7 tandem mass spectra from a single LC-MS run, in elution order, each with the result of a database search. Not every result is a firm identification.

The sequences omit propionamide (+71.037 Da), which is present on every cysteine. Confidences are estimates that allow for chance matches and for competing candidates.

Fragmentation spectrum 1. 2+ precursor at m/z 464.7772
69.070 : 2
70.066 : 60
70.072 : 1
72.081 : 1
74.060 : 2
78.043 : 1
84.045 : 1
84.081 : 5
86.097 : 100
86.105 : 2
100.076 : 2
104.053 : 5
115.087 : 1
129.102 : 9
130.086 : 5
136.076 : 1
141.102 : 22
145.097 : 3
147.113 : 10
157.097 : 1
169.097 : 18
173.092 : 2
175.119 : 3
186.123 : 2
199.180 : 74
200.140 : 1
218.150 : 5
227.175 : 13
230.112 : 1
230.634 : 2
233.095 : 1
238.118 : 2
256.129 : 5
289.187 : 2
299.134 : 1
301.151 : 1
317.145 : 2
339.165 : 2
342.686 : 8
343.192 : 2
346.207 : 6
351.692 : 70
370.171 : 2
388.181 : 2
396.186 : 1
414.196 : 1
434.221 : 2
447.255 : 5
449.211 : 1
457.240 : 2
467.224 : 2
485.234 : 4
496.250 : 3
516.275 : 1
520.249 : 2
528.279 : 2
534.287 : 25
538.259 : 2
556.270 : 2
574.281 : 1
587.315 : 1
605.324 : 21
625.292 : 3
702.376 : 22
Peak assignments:
* 147.113 = y1
* 218.150 = y2
* 289.187 = y3
* 346.207 = y4
* 447.255 = y5
* 534.287 = y6
* 605.324 = y7
* 702.376 = y8
* 351.692 = y8++
* 227.175 = b2
* 129.102 = y1-H2O
* 130.086 = y1-NH3
* 200.140 = y2-H2O
* 516.275 = y6-H2O
* 587.315 = y7-H2O
* 342.686 = y8-H2O++
* 199.180 = a2
* 141.102 = internal-PA-CO
* 169.097 = internal-PA
* 230.112 = internal-TGA
* 238.118 = internal-PAS-H2O
* 256.129 = internal-PAS
* 301.151 = internal-TGAA
* 317.145 = internal-ASTG
* 414.196 = internal-PASTG
* 485.234 = internal-PASTGA
* 70.066 = Imm-P
* 74.060 = Imm-T
* 84.081 = Imm-K-NH3
* 86.097 = Imm-L/I
Sequences that fit:
1) IIPASTGAAK | 0.99
Calculated monoisotopic mass: 927.5389 Da
Mass error: +1.0 ppm
Bonds covered: 8 of 9

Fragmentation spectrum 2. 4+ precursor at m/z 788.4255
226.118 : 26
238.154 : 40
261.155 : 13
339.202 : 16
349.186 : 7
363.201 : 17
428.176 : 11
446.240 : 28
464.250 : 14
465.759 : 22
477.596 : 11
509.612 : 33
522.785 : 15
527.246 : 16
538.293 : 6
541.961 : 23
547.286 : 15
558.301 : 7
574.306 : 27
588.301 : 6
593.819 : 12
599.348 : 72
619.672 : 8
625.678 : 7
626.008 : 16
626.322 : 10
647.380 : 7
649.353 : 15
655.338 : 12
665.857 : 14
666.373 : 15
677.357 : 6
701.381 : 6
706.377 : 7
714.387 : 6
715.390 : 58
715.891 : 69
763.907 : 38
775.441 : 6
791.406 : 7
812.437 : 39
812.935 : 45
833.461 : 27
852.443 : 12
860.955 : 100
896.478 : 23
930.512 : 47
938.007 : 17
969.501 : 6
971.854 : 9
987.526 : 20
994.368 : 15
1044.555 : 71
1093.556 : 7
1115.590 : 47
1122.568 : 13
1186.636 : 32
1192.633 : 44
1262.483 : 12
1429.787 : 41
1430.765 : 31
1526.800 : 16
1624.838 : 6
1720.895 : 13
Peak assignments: nothing assigned
Sequences that fit: no peptide assigned

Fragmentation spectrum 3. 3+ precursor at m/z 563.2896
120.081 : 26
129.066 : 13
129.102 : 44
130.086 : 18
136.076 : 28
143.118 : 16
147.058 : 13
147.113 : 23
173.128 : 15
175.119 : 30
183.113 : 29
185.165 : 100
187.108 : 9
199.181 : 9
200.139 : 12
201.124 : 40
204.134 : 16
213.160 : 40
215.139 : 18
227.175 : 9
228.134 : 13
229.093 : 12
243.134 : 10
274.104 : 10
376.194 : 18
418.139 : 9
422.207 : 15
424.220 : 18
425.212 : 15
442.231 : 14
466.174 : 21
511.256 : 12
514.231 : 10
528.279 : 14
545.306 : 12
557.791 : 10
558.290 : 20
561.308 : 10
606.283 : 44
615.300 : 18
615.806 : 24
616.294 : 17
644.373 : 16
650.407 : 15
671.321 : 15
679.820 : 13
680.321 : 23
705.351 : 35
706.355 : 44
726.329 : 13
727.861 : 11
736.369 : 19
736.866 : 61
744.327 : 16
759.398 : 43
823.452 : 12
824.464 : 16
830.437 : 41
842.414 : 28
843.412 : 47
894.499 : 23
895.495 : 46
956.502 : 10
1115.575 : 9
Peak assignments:
* 147.113 = y1
* 204.134 = y2
* 545.306 = y5
* 644.373 = y6
* 759.398 = y7
* 830.437 = y8
* 228.134 = b2
* 442.231 = b4
* 744.327 = b6
* 129.102 = y1-H2O
* 130.086 = y1-NH3
* 187.108 = y2-NH3
* 528.279 = y5-NH3
* 424.220 = b4-H2O
* 726.329 = b6-H2O
* 200.139 = a2
* 418.139 = internal-DCQ
Sequences that fit:
1) QVVDCQLADVNNIGK isolated at M+1 | 0.99
Calculated monoisotopic mass: 1685.8407 Da
Bonds covered: 9 of 14

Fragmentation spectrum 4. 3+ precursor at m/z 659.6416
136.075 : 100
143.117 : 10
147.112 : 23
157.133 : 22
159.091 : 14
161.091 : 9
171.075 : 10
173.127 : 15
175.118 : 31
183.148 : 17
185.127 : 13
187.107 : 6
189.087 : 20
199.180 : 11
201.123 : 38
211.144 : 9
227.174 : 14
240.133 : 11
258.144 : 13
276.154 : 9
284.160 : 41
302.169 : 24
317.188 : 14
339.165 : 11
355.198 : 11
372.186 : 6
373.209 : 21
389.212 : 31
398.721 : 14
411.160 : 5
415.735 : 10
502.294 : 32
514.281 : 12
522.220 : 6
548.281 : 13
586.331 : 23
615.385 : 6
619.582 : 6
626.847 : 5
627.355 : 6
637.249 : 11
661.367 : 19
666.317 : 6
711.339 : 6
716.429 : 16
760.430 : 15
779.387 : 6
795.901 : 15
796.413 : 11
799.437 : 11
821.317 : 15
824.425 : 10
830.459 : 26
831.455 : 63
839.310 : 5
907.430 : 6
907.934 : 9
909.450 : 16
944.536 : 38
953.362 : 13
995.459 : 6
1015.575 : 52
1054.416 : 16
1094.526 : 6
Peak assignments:
* 147.112 = y1
* 276.154 = y2
* 522.220 = y4
* 637.249 = y5
* 953.362 = y7
* 1054.416 = y8
* 907.430 = y15++
* 258.144 = y2-H2O
* 821.317 = y6-H2O
* 411.160 = y6-H2O++
* 136.075 = Imm-Y
* 159.091 = Imm-W
* 907.934 = y15++ isotope
Sequences that fit:
1) YPIEHGIITNW[+15.9949]DDMEK | 0.75
2) none of these | 0.25

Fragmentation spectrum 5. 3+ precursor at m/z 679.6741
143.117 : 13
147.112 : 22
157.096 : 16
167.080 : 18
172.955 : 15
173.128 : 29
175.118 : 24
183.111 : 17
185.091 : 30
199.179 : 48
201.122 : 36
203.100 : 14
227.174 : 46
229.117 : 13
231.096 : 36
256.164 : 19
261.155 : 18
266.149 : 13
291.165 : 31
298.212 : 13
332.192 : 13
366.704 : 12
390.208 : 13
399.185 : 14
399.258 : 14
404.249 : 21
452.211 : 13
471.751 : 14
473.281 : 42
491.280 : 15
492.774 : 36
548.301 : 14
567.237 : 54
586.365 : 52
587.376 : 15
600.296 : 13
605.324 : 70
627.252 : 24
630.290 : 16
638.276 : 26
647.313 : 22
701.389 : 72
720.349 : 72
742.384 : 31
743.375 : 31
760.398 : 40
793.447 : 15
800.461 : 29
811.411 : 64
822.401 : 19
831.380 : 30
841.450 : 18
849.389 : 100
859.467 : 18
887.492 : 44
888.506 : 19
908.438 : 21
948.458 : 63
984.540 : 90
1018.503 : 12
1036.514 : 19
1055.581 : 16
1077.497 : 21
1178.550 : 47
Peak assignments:
* 147.112 = y1
* 291.165 = y3
* 404.249 = y4
* 491.280 = y5
* 548.301 = y6
* 605.324 = y7
* 720.349 = y8
* 849.389 = y9
* 948.458 = y10
* 1077.497 = y11
* 1178.550 = y12
* 647.313 = b6
* 760.398 = b7
* 859.467 = b8
* 831.380 = y9-H2O
* 630.290 = b6-NH3
* 742.384 = b7-H2O
* 743.375 = b7-NH3
* 841.450 = b8-H2O
* 471.751 = b9-H2O++
Sequences that fit:
1) QKGADFLVTEVEN[+0.9840]GGSLGSK | 0.99
Calculated monoisotopic mass: 2036.0062 Da
Mass error: -2.8 ppm
Bonds covered: 13 of 19

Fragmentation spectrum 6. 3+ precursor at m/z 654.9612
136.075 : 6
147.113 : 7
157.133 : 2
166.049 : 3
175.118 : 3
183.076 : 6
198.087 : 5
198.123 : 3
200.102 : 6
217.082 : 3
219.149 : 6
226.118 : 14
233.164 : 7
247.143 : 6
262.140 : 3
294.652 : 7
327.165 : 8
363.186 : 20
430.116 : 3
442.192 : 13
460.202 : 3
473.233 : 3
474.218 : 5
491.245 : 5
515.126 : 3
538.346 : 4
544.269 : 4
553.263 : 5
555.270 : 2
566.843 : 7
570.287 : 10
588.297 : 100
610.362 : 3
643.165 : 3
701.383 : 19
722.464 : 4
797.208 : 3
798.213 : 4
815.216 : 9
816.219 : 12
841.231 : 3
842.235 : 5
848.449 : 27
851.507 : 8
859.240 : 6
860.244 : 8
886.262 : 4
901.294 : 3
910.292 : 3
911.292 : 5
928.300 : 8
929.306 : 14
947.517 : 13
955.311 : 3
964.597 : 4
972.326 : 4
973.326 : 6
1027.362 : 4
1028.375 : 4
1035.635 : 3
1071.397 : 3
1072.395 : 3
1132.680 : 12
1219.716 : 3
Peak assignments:
* 147.113 = y1
* 262.140 = y2
* 363.186 = y3
* 491.245 = y4
* 588.297 = y5
* 294.652 = y5++
* 701.383 = y6
* 848.449 = y7
* 947.517 = y8
* 200.102 = b2
* 473.233 = y4-H2O
* 474.218 = y4-NH3
* 570.287 = y5-H2O
* 183.076 = b2-NH3
* 198.123 = internal-PQ-CO
* 217.082 = internal-DT
* 219.149 = internal-VF-CO
* 226.118 = internal-PQ
* 247.143 = internal-VF
* 327.165 = internal-PQT
* 442.192 = internal-PQTD
Sequences that fit:
1) AQGFTEDTIVFLPQTDK with an iron(III) ion in place of three protons (+52.911 Da) (unlocalised) | 0.90

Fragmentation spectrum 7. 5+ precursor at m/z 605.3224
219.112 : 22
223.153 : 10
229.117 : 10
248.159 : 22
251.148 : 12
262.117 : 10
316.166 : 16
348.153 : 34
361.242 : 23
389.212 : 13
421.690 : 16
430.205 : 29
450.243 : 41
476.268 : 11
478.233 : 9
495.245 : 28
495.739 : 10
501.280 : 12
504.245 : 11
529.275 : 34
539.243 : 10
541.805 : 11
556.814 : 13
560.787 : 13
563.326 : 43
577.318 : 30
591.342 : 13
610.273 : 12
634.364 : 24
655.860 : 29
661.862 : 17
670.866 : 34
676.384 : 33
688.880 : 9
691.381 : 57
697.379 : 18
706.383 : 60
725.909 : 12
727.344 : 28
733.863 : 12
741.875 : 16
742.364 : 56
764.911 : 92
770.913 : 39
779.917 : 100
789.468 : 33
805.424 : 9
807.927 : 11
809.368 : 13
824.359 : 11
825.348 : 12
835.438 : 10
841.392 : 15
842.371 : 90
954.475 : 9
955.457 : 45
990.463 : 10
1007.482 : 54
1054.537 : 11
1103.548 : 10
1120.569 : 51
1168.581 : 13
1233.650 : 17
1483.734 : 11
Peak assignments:
* 389.212 = y4
* 727.344 = y8
* 842.371 = y9
* 421.690 = y9++
* 955.457 = y10
* 478.233 = y10++
* 1054.537 = y11
* 1168.581 = y12
* 1483.734 = y15
* 742.364 = y15++
* 495.245 = y15+++
* 251.148 = b2
* 219.112 = b4++
* 824.359 = y9-H2O
* 825.348 = y9-NH3
* 733.863 = y15-NH3++
* 223.153 = a2
* 316.166 = internal-PAF
* 430.205 = internal-PAFN
* 529.275 = internal-PAFNV
Sequences that fit:
1) HIADLAGNPDLILPVPAFNVIN[+0.9840]GGSHAGNK | 0.85
2) none of these | 0.15
Calculated monoisotopic mass: 3021.5672 Da
Mass error: +2.8 ppm
Bonds covered: 9 of 29

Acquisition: The biological source of the sample is Homo sapiens. Conditions of this sample: material: brain tissue, Brodmann area 39; extract: sarkosyl-insoluble fraction; clinical group: corticobasal degeneration. The sample was digested using trypsin. Peptides were fragmented with HCD and the spectra were recorded on Q Exactive HF.